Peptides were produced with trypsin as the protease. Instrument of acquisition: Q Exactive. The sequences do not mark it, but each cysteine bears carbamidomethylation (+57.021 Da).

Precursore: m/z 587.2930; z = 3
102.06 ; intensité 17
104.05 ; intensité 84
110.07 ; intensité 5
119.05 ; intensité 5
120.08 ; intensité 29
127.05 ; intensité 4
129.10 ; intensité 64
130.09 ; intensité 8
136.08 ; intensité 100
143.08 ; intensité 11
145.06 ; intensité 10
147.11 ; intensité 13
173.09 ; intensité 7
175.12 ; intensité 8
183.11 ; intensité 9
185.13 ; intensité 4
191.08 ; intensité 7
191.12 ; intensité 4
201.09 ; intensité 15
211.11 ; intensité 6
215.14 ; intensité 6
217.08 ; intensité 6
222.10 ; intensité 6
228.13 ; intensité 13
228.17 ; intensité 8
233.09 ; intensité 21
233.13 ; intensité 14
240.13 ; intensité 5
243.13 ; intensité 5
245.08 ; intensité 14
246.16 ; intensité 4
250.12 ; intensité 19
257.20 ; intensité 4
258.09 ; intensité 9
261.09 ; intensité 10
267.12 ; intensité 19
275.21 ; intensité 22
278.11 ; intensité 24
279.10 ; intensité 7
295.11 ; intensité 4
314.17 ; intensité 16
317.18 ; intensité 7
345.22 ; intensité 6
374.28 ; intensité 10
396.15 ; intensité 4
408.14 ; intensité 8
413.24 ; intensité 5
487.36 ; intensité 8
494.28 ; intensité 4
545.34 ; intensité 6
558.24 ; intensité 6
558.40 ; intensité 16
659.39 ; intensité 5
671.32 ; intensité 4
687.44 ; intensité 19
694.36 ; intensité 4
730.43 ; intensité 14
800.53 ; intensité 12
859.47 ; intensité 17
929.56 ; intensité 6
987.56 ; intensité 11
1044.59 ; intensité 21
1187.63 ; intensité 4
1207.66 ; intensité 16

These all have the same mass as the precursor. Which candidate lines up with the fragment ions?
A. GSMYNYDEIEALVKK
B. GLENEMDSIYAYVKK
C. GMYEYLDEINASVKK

A, peptide GSMYNYDEIEALVKK.

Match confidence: 99%
Interpreted peaks: immonium E 102.06 | immonium M 104.05 | b2-H2O 127.05 | y1-H2O 129.10 | y1-NH3 130.09 | immonium Y 136.08 | b2 145.06 | y1 147.11 | int. EA-CO 173.09 | int. AL 185.13 | int. EA 201.09 | int. EI-CO 215.14 | int. DE-CO 217.08 | int. VK 228.17 | int. EI 243.13 | int. DE 245.08 | int. YN-CO 250.12 | y2-H2O 257.20 | b3-H2O 258.09 | int. MY-CO 267.12 | y2 275.21 | int. YN 278.11 | int. YD 279.10 | int. MY 295.11 | int. IEA 314.17 | y3 374.28 | int. YDE 408.14 | int. EALV 413.24 | y4 487.36 | y5 558.40 | y6 687.44 | y7 800.53 | y8 929.56 | y9 1044.59 | y10 1207.66
Probably co-isolated: LNFAEAEKEANSIVAR, 3+, precursor 587.98. Ions: y1 175.12 | b2 228.13 | y2 246.16 | y3 345.22 | y5 545.34 | y6 659.39 | y8 859.47 | y9 987.56